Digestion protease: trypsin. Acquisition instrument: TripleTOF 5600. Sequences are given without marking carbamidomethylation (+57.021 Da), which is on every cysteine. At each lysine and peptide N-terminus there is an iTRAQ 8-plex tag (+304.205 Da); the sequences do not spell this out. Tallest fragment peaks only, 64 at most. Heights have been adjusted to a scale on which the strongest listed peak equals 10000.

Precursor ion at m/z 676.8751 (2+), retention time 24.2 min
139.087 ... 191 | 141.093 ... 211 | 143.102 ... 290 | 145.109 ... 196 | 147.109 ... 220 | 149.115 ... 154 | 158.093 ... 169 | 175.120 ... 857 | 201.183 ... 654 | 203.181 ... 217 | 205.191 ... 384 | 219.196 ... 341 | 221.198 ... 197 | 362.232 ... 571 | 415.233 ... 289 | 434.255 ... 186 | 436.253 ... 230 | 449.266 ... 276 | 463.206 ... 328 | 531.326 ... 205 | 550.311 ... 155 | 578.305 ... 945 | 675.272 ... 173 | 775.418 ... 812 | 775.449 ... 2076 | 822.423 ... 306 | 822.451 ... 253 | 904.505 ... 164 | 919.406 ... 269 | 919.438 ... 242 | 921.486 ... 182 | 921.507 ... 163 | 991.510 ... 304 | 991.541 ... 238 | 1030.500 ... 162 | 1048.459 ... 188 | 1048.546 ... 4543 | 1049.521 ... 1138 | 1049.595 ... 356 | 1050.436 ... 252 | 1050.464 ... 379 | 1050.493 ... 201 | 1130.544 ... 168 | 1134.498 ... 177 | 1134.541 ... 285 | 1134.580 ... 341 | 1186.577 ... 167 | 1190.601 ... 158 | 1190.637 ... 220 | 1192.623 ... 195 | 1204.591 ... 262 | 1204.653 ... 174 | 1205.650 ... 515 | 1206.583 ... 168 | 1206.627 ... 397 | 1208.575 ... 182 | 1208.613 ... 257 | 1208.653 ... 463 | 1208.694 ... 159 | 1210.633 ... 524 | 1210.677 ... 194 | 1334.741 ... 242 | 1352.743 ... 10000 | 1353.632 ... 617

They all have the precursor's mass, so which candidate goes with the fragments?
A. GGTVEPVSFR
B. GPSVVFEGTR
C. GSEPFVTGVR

Pick C, GSEPFVTGVR.

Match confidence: very strong
What each peak is: 175.120 y1; 531.326 y5; 775.449 y7; 904.505 y8; 991.510 y9; 362.232 b1; 449.266 b2; 578.305 b3; 822.423 b5; 921.507 b6; 158.093 y1-NH3; 415.233 y4-NH3; 550.311 a3; 1352.743 p